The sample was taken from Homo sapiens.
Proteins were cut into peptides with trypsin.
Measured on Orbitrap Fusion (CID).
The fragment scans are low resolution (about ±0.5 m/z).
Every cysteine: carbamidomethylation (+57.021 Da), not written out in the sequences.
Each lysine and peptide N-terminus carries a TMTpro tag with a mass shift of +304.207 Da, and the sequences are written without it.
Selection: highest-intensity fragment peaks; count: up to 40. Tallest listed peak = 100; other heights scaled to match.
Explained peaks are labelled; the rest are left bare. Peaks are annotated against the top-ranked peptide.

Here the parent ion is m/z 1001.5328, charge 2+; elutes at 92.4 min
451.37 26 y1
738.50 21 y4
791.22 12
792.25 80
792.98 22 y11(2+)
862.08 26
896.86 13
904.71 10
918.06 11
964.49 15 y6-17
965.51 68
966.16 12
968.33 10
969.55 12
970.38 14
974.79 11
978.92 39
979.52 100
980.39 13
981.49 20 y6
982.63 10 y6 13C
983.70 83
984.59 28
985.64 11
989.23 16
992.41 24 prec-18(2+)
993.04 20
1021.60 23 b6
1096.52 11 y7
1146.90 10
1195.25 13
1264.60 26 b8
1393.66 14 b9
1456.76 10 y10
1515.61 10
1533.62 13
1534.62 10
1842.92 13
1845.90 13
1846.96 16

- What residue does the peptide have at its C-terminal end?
  The residue is lysine (K).

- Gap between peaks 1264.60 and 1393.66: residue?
  The spacing of 129.06 matches glutamate (E), whose residue mass is 129.04.

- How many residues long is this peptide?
  Residues: 12.

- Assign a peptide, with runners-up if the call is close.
  LQTQMDQDEGTK
Estimated confidence: 0.99
Other possibilities: none found

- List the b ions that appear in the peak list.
  b6, b8 and b9.

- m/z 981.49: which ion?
  The signal at m/z 981.49 corresponds to y6, namely the last 6 residues (QDEGTK), charge 1+.

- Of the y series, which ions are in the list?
  y1, y4, y6, y7, y10 and y11.

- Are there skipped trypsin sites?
  The peptide contains none.